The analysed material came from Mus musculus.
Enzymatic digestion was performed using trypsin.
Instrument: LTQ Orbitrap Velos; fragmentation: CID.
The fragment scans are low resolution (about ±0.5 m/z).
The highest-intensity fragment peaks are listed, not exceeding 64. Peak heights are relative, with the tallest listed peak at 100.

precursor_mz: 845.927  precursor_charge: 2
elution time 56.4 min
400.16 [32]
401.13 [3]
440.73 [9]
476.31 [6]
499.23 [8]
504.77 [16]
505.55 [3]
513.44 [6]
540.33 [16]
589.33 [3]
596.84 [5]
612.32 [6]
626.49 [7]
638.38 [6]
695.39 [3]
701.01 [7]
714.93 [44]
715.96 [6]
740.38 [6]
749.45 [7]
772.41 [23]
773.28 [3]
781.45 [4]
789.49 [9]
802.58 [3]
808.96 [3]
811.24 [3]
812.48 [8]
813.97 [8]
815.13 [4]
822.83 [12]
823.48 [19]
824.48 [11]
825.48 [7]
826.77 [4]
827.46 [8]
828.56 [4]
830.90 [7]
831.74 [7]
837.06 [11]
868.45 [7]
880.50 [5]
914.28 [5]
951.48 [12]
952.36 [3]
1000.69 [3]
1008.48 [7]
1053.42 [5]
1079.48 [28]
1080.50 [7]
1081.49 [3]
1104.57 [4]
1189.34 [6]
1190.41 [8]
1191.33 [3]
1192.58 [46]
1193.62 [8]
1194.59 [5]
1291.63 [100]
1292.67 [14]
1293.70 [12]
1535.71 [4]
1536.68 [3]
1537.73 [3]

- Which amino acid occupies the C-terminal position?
  Glutamate, symbol E.

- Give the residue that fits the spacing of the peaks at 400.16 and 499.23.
  The difference is 99.07, which corresponds to valine (V), residue mass 99.07.

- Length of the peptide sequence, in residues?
  15 amino acid residues.

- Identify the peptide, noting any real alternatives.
  [TMT6plex]-GFGFGQGAGALVHS[Formyl]E (0.90)

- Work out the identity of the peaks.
  - y3, 400.16
- y3 13C, 401.13
- y4, 499.23
- y5, 612.32
- b4, 638.38
- b5, 695.39
- b13²⁺, 714.93
- y7, 740.38
- b14²⁺, 772.41
- b6, 823.48
- b6 13C, 824.48
- precursor-H2O²⁺, 837.06
- y9, 868.45
- b7, 880.50
- b8, 951.48
- b8 13C, 952.36
- b9, 1008.48
- y11, 1053.42
- b10, 1079.48
- b10 13C, 1080.50
- b11, 1192.58
- b11 13C, 1193.62
- b12, 1291.63
- b12 13C, 1292.67

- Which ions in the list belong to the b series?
  b4, b5, b6, b7, b8, b9, b10, b11, b12, b13 and b14.